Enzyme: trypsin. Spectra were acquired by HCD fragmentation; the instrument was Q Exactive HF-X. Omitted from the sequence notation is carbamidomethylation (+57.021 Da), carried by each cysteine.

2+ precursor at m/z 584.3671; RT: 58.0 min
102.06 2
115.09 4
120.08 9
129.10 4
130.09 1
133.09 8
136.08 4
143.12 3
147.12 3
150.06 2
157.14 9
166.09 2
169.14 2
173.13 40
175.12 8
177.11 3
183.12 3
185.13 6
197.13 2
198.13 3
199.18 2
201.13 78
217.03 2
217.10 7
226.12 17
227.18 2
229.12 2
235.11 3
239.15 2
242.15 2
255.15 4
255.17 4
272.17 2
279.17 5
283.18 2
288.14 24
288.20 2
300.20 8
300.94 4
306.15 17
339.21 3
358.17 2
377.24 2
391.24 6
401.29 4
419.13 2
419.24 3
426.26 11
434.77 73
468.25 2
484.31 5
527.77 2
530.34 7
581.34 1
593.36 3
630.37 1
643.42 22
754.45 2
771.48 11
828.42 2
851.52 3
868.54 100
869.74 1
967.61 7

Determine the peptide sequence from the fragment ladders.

The precursor sits at m/z 584.3671 with charge 2+, so the neutral mass is 1166.720 Da.

y series, read from the C-terminus, starting from water plus a proton (19.018):
y1 175.12: +156.10 = R
y2 288.20: +113.08 = L/I
y3 401.29: +113.09 = L/I
y4 530.34: +129.05 = E
y5 643.42: +113.08 = L/I
y6 771.48: +128.06 = Q
y7 868.54: +97.06 = P
y8 967.61: +99.07 = V
End of the y ladder to MH+: 200.12 = a gap (could be L/I + S, or T + V, in either order)

Stepping through the b ions from the N-terminus, beginning from a proton (1.007):
b2 201.13: +200.12 = a gap (could be L/I + S, or T + V, in either order)
b3 300.20: +99.07 = V

Sequence with mass gaps: (200.12 Da)VPQLELLR. L stands for leucine or isoleucine, which have the same mass.

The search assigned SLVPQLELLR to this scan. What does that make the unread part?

SL weighs 200.116, for the gap of 200.12.
Total: 1166.702 Da calculated, 1166.720 Da from the precursor.

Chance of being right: 0.99
Peak assignments: Imm-E at 102.06; int. VP-28 at 169.14; a2 at 173.13; y1 at 175.12; b2-18 at 183.12; int. VP at 197.13; int. PQ-28 at 198.13; int. LL-28 at 199.18; b2 at 201.13; int. PQ at 226.12; int. LL at 227.18; int. QL at 242.15; y2 at 288.20; b3 at 300.20; int. PQL at 339.21; y6-18^2 at 377.24; y3 at 401.29; y7-17^2 at 426.26; y7^2 at 434.77; int. PQLE at 468.25; y8^2 at 484.31; y4 at 530.34; int. PQLEL at 581.34; y5 at 643.42; y6-17 at 754.45; y6 at 771.48; y7-17 at 851.52; y7 at 868.54; y8 at 967.61